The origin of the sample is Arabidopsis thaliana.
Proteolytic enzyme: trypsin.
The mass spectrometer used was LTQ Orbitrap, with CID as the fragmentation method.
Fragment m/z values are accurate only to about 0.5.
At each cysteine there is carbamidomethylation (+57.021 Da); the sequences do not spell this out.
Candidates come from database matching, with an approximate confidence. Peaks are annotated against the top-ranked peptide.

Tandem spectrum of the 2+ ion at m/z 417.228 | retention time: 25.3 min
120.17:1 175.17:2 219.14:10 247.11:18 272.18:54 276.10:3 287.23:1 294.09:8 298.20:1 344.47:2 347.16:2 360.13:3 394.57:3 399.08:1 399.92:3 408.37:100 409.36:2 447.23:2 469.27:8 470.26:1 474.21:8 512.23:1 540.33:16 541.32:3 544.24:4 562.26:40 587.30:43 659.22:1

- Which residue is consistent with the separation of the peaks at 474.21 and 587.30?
  A difference of 113.09 is observed; it matches leucine or isoleucine (L/I), residue mass 113.08.

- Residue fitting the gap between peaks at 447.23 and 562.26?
  Delta = 115.03; match: aspartate (D) (residue mass 115.03).

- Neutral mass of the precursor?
  832.441 Da, calculated as (m/z − 1.00728) × 2.

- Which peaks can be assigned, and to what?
  219.14 (a2), 247.11 (b2), 272.18 (y2), 294.09 (y5 2+), 360.13 (b3), 408.37 (prec-H2O 2+), 447.23 (b4), 474.21 (y4), 544.24 (b5-H2O), 562.26 (b5), 587.30 (y5)

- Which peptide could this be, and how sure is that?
  1. FVISDPR: confident, 98%

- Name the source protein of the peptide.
  Phototropin-2 (PHOT2, P93025), residues 391 to 397 (shared; other genes: 1).

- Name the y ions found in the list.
  y2, y4 and y5.